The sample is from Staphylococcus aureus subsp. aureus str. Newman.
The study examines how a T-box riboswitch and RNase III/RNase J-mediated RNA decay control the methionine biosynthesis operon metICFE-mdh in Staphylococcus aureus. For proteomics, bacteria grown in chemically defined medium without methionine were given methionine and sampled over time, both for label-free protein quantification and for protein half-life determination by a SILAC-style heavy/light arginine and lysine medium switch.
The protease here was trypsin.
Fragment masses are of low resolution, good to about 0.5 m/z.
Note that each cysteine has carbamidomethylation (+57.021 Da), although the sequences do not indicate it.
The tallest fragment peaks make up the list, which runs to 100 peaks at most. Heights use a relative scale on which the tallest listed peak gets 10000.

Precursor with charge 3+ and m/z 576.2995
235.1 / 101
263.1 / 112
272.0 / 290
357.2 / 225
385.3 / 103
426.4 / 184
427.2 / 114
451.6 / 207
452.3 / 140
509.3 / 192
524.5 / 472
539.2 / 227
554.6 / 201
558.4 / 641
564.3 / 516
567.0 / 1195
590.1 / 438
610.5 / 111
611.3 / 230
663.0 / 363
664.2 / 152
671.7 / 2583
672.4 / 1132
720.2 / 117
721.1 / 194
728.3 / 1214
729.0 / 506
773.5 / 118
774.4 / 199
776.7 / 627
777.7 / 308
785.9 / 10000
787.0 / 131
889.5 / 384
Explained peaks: 671.7 y10++, 728.3 y11++, 785.9 y12++, 524.5 y12+++, 272.0 b3, 663.0 y10-H2O++, 357.2 a4
Putative peptide: GVDIYYISDR(+10)DK(+8)EK(+8) (very likely, 90%)
Chemical formula: C57[13C]18H117N11[15N]8O26 | Calculated mass: 1725.8784 Da | Precursor mass error: -1.0 ppm | Explained intensity: 64% | Bond coverage: 3 of 13 | Source protein: 5'-nucleotidase, lipoprotein e(P4) family protein (NWMN_0249, A0A0H3K5Z1) | Position in protein: 155-168 | Taxon: Staphylococcus aureus